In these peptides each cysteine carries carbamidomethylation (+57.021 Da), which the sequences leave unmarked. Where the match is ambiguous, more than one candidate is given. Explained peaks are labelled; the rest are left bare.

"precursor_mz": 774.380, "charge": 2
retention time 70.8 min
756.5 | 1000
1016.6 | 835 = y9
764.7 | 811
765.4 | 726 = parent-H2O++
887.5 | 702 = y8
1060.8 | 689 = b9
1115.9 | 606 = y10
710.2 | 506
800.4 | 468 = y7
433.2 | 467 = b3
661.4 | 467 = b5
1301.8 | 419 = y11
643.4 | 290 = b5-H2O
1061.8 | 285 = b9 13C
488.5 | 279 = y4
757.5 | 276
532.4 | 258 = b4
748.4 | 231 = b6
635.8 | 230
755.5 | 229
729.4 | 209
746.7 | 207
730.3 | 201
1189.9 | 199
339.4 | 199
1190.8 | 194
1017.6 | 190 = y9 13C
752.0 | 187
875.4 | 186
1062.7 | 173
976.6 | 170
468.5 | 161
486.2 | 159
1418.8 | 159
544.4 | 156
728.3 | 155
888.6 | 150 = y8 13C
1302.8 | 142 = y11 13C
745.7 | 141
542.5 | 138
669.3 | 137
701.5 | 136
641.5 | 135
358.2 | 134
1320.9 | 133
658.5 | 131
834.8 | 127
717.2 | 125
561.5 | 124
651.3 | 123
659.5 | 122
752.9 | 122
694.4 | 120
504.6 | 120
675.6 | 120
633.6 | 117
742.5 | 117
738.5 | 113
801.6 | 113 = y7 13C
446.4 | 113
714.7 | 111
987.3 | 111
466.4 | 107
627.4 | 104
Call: M(ox)VWVESPTNPMLK [very strong]
Modified residues: oxidation on M1
Chemical formula: C69H110N16O20S2
Monoisotopic mass: 1546.7524 Da
Share of listed intensity explained: 45%
Bond coverage: 6 of 12
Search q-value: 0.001
Protein match: Cys/Met metabolism PLP-dependent enzyme (MXAN_2035, Q1DAQ9)
Protein's organism: Myxococcus xanthus
Observed mass: 1546.745 Da
Order not shown by the fragments: M1-V2, P7-N9, P10-K13

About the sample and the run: Source species: Myxococcus xanthus DK 1622. Sample conditions: strain: DK1622; material: colony cells from interaction zone; medium: CTT agar (1.5%); pairing: wild type with wild type (non-boundary); genotype: wild type. Peptides were produced with trypsin as the protease. Spectra from LTQ Orbitrap Velos, fragmentation method CID. Low-resolution MS/MS; allow 0.5 m/z on fragment masses.